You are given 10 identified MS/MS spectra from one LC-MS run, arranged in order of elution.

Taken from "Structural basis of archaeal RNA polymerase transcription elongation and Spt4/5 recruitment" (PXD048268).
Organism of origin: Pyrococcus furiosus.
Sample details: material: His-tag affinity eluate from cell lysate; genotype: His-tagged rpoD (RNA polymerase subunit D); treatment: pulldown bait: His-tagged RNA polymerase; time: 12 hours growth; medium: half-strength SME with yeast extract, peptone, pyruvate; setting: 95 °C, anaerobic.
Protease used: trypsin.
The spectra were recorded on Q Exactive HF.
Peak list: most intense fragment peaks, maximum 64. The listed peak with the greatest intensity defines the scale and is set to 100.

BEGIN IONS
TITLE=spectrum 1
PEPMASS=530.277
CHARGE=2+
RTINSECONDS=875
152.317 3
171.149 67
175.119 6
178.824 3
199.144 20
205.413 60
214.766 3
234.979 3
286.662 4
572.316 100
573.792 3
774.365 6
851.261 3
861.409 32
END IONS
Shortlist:
- VVSSDPSNVR (0.90)
Share of listed intensity explained: 73%; Bonds covered: 3 of 9; Protein match: Transcriptional regulator (PFDSM3638_01660, A0A5C0XML4)
Ions assigned: 171.149: a2; 175.119: y1; 199.144: b2; 286.662: y5 2+; 572.316: y5; 861.409: y8

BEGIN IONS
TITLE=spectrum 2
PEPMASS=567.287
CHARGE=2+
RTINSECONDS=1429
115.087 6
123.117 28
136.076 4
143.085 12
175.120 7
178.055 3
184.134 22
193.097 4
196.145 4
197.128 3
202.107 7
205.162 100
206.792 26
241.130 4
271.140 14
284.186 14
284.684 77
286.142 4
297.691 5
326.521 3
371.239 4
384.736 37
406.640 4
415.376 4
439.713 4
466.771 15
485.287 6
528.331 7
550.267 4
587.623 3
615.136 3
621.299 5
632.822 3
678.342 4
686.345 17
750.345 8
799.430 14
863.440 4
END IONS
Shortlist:
- AAQIEADLM(ox)R (0.90)
Share of listed intensity explained: 16%; Bonds covered: 5 of 9; Protein match: VapC ribonuclease PF0355 (PF0355, Q8U3V0)
Ions assigned: 115.087: a2; 175.120: y1; 271.140: b3; 371.239: y3-CH4SO; 550.267: y4; 621.299: y5; 686.345: y6-CH4SO; 750.345: y6; 799.430: y7-CH4SO; 863.440: y7

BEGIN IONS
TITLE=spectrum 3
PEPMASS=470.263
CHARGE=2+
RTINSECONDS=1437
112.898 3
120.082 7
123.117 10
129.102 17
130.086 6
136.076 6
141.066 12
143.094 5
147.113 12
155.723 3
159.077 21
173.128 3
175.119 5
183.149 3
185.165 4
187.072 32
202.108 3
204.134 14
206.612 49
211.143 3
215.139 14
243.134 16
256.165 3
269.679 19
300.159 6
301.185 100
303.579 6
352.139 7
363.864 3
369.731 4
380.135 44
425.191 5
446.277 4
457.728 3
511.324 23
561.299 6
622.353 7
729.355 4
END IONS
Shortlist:
- GELEPLPGK (0.99)
Share of listed intensity explained: 56%; Bonds covered: 6 of 8
Ions assigned: 129.102: y1-H2O; 130.086: y1-NH3; 147.113: y1; 159.077: a2; 183.149: internal PL-CO; 187.072: b2; 204.134: y2; 211.143: internal PL; 215.139: internal EL-CO; 243.134: internal EL; 256.165: y5 2+; 300.159: b3; 301.185: y3; 511.324: y5; 622.353: y6-H2O

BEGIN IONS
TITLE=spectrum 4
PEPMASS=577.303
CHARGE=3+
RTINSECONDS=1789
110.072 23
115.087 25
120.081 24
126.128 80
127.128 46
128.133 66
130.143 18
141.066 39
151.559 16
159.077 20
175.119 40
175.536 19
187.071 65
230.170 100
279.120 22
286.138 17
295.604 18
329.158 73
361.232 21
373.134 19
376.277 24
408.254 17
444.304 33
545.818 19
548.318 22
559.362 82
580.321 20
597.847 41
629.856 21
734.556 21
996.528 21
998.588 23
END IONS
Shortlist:
- ADADVVVM(ox)GTPVDLRR (0.90)
Share of listed intensity explained: 22%; Bonds covered: 6 of 15; Protein match: CobW/HypB/UreG nucleotide-binding domain-containing protein (PF0547, Q8U3C3)
Ions assigned: 159.077: a2; 175.119: y1; 187.071: b2; 373.134: b4; 444.304: y3; 548.318: y10-CH4SO 2+; 580.321: y10 2+; 629.856: y11 2+

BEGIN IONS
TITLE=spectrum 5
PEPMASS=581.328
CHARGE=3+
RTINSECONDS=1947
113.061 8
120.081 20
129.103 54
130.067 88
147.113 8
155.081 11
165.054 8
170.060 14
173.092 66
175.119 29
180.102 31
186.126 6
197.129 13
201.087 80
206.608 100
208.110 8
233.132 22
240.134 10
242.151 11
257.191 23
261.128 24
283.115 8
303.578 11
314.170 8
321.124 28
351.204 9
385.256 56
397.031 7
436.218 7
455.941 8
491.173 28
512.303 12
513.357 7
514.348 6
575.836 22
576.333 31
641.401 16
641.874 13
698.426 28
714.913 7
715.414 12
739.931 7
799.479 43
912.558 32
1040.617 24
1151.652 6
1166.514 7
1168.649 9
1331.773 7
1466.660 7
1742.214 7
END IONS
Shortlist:
- AEIM(ox)LQQLTGQKPIR (0.99)
Share of listed intensity explained: 47%; Bonds covered: 10 of 14; Protein match: Large ribosomal subunit protein uL5 (rpl5, Q8U012)
Ions assigned: 173.092: a2; 175.119: y1; 201.087: b2; 233.132: internal IM(ox)-CO; 242.151: internal LQ; 261.128: internal IM(ox); 314.170: b3; 385.256: y3; 512.303: y9-NH3 2+; 513.357: y4; 575.836: y10-H2O 2+; 576.333: y10-NH3 2+; 641.401: y5; 698.426: y6; 714.913: y12 2+; 799.479: y7; 912.558: y8; 1040.617: y9; 1151.652: y10-NH3

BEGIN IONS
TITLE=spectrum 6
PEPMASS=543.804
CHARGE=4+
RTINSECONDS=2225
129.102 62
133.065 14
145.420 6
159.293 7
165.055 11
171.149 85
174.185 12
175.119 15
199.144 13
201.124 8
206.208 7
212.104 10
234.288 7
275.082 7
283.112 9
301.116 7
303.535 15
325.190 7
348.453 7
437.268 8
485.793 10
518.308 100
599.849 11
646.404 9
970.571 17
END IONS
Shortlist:
- VVNGEM(ox)SLKDLPNLKPVFR (0.90)
Share of listed intensity explained: 63%; Bonds covered: 7 of 18; Protein match: Large ribosomal subunit protein uL30 (rpl30, Q9HH78)
Ions assigned: 171.149: a2; 175.119: y1; 199.144: b2; 201.124: internal SL; 212.104: internal PN; 301.116: internal NGE; 437.268: y7 2+; 485.793: y8 2+; 518.308: y4; 599.849: y10 2+; 646.404: y5; 970.571: y8

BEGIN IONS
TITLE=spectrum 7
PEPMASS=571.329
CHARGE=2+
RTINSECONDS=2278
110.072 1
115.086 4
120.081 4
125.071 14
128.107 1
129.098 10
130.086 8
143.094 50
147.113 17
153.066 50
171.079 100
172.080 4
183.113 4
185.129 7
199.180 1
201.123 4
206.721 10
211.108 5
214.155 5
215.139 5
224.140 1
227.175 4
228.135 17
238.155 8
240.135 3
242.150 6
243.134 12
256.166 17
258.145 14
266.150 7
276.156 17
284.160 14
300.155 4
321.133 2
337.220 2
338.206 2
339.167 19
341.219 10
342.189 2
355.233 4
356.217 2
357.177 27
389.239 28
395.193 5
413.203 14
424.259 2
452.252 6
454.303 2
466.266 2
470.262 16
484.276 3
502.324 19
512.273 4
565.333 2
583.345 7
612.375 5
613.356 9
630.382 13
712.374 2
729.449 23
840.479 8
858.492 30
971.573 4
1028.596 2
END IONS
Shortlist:
- (ac)-AGIEVQILEK (0.99)
Share of listed intensity explained: 78%; Bonds covered: 9 of 9; Protein match: DNA-directed RNA polymerase subunit Rpo3 (rpo3, Q8U0E4)
Ions assigned: 130.086: y1-NH3; 147.113: y1; 153.066: b2-H2O; 171.079: b2; 199.180: internal IL-CO; 214.155: internal QI-CO; 215.139: internal IE-CO; 227.175: internal IL; 228.135: internal VQ; 242.150: internal QI; 243.134: internal IE; 256.166: a3; 258.145: y2-H2O; 266.150: b3-H2O; 276.156: y2; 284.160: b3; 300.155: internal GIE; 338.206: internal ILE-H2O; 339.167: internal EVQ-H2O; 341.219: internal VQI; 355.233: internal QIL; 356.217: internal ILE; 357.177: internal EVQ; 389.239: y3; 395.193: b4-H2O; 413.203: b4; 454.303: internal VQIL; 470.262: internal IEVQ; 484.276: a5; 502.324: y4; 512.273: b5; 612.375: y5-H2O; 613.356: y5-NH3; 630.382: y5; 729.449: y6; 840.479: y7-H2O; 858.492: y7; 971.573: y8; 1028.596: y9

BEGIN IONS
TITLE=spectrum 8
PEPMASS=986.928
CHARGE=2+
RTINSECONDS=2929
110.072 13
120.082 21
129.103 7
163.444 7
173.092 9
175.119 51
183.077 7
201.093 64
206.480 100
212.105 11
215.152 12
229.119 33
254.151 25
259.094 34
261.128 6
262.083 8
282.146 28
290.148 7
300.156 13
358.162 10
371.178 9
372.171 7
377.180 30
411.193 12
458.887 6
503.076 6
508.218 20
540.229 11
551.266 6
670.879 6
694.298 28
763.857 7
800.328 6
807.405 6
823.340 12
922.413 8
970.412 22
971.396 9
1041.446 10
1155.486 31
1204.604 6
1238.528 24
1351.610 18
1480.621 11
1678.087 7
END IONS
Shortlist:
- EAVEELM(ox)NAFEWMSDR (0.99)
Share of listed intensity explained: 57%; Bonds covered: 11 of 15; Protein match: DNA-directed RNA polymerase subunit Rpo4 (rpo4, Q8U216)
Ions assigned: 120.082: immonium F; 173.092: a2; 175.119: y1; 183.077: b2-H2O; 229.119: internal VE; 259.094: internal EE; 261.128: internal LM(ox); 282.146: b3-H2O; 290.148: y2; 300.156: b3; 358.162: internal VEE; 377.180: y3; 411.193: b4-H2O; 508.218: y4; 540.229: b5-H2O; 694.298: y5; 823.340: y6; 922.413: y15 2+; 970.412: y7; 1041.446: y8; 1155.486: y9; 1238.528: y10-CH4SO; 1351.610: y11-CH4SO

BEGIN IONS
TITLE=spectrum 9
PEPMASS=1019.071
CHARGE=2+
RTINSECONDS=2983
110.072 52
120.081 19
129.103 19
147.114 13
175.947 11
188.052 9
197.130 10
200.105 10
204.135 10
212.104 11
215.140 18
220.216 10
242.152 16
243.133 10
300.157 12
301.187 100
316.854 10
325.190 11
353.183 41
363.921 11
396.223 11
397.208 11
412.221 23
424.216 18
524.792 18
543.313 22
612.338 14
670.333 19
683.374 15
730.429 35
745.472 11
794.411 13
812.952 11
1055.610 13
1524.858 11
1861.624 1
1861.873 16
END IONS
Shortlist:
- ELGAAAGIEVAAASVAIIEPGK (0.90)
Share of listed intensity explained: 55%; Bonds covered: 9 of 21; Protein match: Large ribosomal subunit protein eL8 (rpl7ae, Q8U160)
Ions assigned: 129.103: y1-H2O; 147.114: y1; 204.135: y2; 215.140: a2; 242.152: internal LGA; 243.133: b2; 300.157: b3; 301.187: y3; 353.183: b4-H2O; 397.208: internal IEPG; 412.221: y4-H2O; 424.216: b5-H2O; 543.313: y5; 683.374: b8; 794.411: b9-H2O; 1055.610: y11; 1524.858: y16

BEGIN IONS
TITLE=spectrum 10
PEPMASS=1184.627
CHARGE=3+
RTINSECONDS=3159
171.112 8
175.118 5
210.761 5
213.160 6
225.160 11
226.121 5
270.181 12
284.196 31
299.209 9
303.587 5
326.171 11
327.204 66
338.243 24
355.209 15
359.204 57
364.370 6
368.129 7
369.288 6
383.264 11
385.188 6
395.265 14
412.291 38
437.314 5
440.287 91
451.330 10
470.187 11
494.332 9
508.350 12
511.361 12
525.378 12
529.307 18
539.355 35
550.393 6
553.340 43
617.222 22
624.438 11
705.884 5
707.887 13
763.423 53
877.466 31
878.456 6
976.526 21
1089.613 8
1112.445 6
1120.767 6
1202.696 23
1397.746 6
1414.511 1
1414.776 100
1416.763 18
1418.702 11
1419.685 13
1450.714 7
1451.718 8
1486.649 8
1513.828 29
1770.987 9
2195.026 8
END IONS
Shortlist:
- GVIGLIVPQEDM(ox)PWTESGIVPDLIVNPHGIPSR (0.85)
Share of listed intensity explained: 67%; Bonds covered: 15 of 32; Protein match: DNA-directed RNA polymerase subunit beta (PF1564, Q8U0M3)
Ions assigned: 171.112: internal IG; 175.118: y1; 213.160: internal VI; 270.181: b3; 284.196: internal IGL; 299.209: a4; 326.171: internal PDL; 327.204: b4; 359.204: y3; 383.264: internal VIGL; 385.188: internal PWT; 412.291: a5; 440.287: b5; 470.187: internal PQED; 529.307: y5; 617.222: internal PQEDM(ox); 707.887: y13 2+; 763.423: y7; 877.466: y8; 976.526: y9; 1089.613: y10; 1202.696: y11; 1397.746: y13-NH3; 1414.776: y13; 1450.714: y26 2+; 1513.828: y14; 1770.987: y17